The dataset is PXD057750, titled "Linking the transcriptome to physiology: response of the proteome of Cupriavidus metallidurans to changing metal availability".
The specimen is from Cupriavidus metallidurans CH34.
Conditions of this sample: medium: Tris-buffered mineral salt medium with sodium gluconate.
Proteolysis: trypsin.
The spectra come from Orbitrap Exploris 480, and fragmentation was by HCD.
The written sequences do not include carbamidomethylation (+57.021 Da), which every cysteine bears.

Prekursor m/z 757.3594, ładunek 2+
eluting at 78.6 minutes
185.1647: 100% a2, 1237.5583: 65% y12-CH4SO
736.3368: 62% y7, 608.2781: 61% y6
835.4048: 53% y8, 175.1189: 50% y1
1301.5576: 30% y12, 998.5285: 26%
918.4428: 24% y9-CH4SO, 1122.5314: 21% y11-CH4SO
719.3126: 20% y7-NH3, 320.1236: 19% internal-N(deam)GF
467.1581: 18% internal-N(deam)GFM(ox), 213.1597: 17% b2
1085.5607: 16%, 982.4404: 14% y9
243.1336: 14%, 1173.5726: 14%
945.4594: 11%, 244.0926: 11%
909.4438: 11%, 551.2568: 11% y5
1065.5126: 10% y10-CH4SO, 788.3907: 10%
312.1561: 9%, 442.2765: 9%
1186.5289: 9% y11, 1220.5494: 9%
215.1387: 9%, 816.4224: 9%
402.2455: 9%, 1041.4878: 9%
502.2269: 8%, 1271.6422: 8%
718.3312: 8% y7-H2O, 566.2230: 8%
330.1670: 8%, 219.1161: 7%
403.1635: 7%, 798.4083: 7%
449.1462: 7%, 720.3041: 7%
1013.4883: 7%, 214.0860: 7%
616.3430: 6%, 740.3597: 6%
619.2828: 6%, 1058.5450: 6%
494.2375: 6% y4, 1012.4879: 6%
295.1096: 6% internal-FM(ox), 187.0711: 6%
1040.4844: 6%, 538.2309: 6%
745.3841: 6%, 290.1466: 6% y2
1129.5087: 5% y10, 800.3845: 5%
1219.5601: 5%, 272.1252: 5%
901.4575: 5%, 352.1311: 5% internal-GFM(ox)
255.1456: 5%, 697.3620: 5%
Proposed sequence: VIN(deam)GFM(ox)VQGGGFDR, very high, 99%
Modifications: deamidation on N3 and oxidation on M6
Molecular formula: C66H100N18O21S
Precursor mass error: +0.7 ppm
Explained intensity: 64%
Bond coverage: 11 of 13
From protein: Peptidyl-prolyl cis-trans isomerase (ppiA, Q1LPF7)
Species: Cupriavidus metallidurans
Stretches of unproven order: V1-I2, G11-F12